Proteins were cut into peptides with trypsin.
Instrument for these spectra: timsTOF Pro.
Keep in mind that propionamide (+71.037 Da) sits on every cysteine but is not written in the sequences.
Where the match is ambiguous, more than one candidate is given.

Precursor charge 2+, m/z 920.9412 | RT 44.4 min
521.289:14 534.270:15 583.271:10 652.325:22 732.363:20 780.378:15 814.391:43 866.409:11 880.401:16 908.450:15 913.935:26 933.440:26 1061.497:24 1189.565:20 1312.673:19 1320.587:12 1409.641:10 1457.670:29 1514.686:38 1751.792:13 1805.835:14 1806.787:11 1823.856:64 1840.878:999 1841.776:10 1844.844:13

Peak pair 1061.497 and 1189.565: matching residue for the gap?
Gap of 128.068 observed, consistent with residue mass 128.059 for glutamine (Q).

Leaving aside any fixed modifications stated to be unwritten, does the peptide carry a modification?
None to report.

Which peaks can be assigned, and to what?
y4 = 534.270, y6 = 732.363, y9 = 933.440, y10 = 1061.497, y11 = 1189.565, y12 = 1320.587, y13 = 1457.670, y14 = 1514.686, y15^2 = 814.391, b5 = 521.289, b6 = 652.325, b7 = 780.378, b8 = 908.450, precursor = 1840.878

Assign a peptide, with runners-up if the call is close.
NVLGHMQQGGSPTPFDR 99%

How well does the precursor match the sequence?
The calculated m/z is 920.9416, so the error is -0.4 ppm.

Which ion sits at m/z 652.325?
mz=652.325; ion=b6; description=the first 6 residues (NVLGHM), charge 1+

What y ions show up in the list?
y4, y6, y9, y10, y11, y12, y13, y14 and y15.